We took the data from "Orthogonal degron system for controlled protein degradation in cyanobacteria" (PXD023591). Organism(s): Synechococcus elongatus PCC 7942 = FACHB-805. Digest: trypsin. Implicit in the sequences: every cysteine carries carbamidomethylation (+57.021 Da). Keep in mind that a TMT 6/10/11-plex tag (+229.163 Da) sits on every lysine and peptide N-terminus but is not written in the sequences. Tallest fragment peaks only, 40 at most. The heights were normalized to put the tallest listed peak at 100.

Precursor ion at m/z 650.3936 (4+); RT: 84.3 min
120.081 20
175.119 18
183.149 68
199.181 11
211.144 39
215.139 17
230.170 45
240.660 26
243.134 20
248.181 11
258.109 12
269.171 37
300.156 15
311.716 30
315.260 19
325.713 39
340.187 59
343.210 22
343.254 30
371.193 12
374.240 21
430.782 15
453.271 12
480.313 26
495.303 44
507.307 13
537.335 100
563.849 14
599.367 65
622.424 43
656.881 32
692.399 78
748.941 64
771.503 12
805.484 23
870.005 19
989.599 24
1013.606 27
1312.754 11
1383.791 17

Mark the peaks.
175.119 is y1, 183.149 is int(LP-CO), 211.144 is int(LP), 215.139 is int(LE-CO), 230.170 is tag ion, 240.660 is b2²⁺, 243.134 is int(LE), 258.109 is int(ADA), 269.171 is b3²⁺, 300.156 is int(IAD), 315.260 is a1, 325.713 is b4²⁺, 340.187 is int(PLE), 343.210 is y3, 343.254 is b1, 371.193 is int(IADA), 374.240 is b5²⁺, 430.782 is b6²⁺, 453.271 is int(LPLE), 480.313 is b2, 495.303 is b7²⁺, 507.307 is y7²⁺, 537.335 is b3, 563.849 is y8²⁺, 599.367 is y9²⁺, 656.881 is y10²⁺, 692.399 is y11²⁺, 748.941 is y12²⁺, 771.503 is y5, 805.484 is y13²⁺, 870.005 is y14²⁺, 989.599 is b7, 1013.606 is y7, 1312.754 is y10, 1383.791 is y11

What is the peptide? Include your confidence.
IHGLPLEIIADAINQAKPAR 99%

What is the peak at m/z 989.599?
The peak at m/z 989.599 is b7: the first 7 residues (IHGLPLE), charge 1+.

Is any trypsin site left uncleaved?
None.

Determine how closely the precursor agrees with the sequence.
Computed m/z 650.3928, giving +1.2 ppm error.

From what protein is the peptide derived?
Polyribonucleotide nucleotidyltransferase (pnp, Q31KE9), residues 520 to 539; number of other genes with the same peptide: 1.